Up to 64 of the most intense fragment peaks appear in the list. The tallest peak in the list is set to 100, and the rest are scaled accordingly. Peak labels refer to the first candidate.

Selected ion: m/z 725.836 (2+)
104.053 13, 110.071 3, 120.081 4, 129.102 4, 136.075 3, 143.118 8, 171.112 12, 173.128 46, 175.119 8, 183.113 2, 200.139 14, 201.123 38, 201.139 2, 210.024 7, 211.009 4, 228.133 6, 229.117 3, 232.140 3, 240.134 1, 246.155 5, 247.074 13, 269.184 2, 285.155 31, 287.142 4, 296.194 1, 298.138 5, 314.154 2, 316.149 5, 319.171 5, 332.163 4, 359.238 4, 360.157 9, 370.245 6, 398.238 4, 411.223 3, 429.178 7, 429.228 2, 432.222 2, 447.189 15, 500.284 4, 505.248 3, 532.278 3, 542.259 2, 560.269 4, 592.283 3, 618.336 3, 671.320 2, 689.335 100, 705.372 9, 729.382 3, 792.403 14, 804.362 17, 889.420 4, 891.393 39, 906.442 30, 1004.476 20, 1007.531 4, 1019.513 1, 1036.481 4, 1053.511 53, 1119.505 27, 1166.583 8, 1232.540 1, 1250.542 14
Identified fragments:
175.119	y1 +R
232.140	y2 +G
319.171	y3 +S
505.248	y4 +W
592.283	y5 +S
689.335	y6 +P
804.362	y7 +D
891.393	y8 +S
1004.476	y9 +L
1119.505	y10 +D
1250.542	y11 +M
201.123	b2 +SL
332.163	b3 +M
447.189	b4 +D
560.269	b5 +L
671.320	y6-H2O
1232.540	y11-H2O
183.113	b2-H2O
314.154	b3-H2O
429.178	b4-H2O
542.259	b5-H2O
173.128	a2
532.278	a5
229.117	int. DL
247.074	int. MD
298.138	int. DLS-H2O
316.149	int. DLS
360.157	int. LMD
104.053	immonium M
Top candidate: SLMDLSDPSWSGR
Confidence in the match: 0.99
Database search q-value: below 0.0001
Source protein: Ferric iron-binding periplasmic protein HitA (hitA, Q9HVA8)
Organism: Pseudomonas aeruginosa
Measured neutral mass: 1449.657 Da
Order not shown by the fragments: S1-L2

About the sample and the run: The sample material stems from Pseudomonas aeruginosa PAO1. Digestion of the proteins employed trypsin. The spectra were recorded on Q Exactive.